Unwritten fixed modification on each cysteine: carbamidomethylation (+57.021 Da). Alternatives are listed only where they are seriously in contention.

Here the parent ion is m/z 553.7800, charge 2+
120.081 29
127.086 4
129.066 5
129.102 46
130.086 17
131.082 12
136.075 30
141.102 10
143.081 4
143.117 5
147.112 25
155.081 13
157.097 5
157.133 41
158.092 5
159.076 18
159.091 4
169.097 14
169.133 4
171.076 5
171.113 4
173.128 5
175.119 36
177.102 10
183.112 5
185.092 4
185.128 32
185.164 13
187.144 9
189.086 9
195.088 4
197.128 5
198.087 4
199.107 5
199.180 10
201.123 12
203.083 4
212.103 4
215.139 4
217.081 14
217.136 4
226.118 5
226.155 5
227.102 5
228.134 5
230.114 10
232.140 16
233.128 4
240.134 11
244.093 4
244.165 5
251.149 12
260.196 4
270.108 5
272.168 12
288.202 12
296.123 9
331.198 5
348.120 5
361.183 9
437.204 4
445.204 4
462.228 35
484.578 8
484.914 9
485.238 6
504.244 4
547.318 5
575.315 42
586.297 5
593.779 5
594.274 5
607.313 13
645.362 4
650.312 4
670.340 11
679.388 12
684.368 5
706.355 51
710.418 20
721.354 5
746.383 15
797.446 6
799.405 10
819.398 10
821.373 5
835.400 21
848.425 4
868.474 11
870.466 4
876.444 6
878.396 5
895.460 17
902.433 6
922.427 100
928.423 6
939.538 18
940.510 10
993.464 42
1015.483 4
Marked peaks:
  175.119 y1+ +R
  232.140 y2+ +G
  361.183 y3+ +E
  462.228 y4+ +T
  575.315 y5+ +I
  706.355 y6+ +M
  835.400 y7+ +Q(deam)
  922.427 y8+ +S
  993.464 y9+ +A
  185.128 b2+ +IA
  158.092 y1-NH3+
  445.204 y4-NH3+
  157.133 a2+
  244.165 a3+
  348.120 internal SQ(deam)M
Putative IDs:
#1 IASQ(deam)MITEGR | 90%
Modified residues: deamidation on Q4; Calculated mass: 1105.5438 Da; Mass error: +1.5 ppm; Backbone bonds with an ion: 9 of 9; Protein's organism: Homo sapiens; Precursor neutral mass: 1105.545 Da; Order taken from the database: none

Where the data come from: Sample origin: Homo sapiens. Sample conditions: run type: fraction series; strain: HEK293; material: cells; dose: 250 µg peptide; fraction: 05. Digestion of the proteins employed trypsin. Peptide fragmentation: HCD.